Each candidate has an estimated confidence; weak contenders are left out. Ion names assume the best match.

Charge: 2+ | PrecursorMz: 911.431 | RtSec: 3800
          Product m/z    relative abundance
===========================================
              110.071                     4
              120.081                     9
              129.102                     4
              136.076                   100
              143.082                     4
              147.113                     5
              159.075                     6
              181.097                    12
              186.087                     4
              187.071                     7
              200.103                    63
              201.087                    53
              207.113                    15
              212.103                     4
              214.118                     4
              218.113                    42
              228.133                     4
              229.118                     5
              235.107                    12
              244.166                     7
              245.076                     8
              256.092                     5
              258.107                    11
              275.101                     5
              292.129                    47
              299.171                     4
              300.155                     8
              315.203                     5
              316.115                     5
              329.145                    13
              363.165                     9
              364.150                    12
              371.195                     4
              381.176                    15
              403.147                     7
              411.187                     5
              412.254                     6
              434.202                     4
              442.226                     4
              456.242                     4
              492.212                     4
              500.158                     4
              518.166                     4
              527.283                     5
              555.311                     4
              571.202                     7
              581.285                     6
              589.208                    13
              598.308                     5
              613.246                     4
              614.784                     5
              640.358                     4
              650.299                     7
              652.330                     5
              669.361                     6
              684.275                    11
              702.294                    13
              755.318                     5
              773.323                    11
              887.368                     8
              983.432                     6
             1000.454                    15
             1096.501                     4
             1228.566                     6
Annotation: immonium Y 136.076, int(AA) 143.082, b2 159.075, int(AN) 186.087, int(EG) 187.071, y2-H2O 200.103, y2-NH3 201.087, int(AY-CO) 207.113, int(AAA) 214.118, y2 218.113, int(NL) 228.133, int(LD) 229.118, int(AY) 235.107, int(DE) 245.076, b3-H2O 256.092, int(DAA) 258.107, int(YQ) 292.129, int(LAN) 299.171, int(GEL) 300.155, int(EGE) 316.115, int(DAAA) 329.145, y3-H2O 363.165, y3-NH3 364.150, y3 381.176, b4 403.147, int(LANL) 412.254, y4-H2O 434.202, int(NLLD) 456.242, b6-H2O 571.202, b6 589.208, b7-H2O 684.275, b7 702.294, b8-H2O 755.318, b8 773.323, b9 887.368, b10-NH3 983.432, b10 1000.454, b11-NH3 1096.501, b12 1228.566
Top hit: ASDEGELANLLDAAAYQA (confidence 0.99)
Modifications: none
Elemental formula: C77H120N20O31
Explained intensity: 82%
Bonds covered: 10 of 17
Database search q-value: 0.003
Observed mass: 1820.847 Da
Cleavage: one end was not made by the enzyme
Order taken from the database: A1-S2, D3-E4, G5-E6, L11-D12, Q17-A18

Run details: The proteins had been digested by trypsin. The instrument in this experiment was Q Exactive; ions were fragmented by HCD.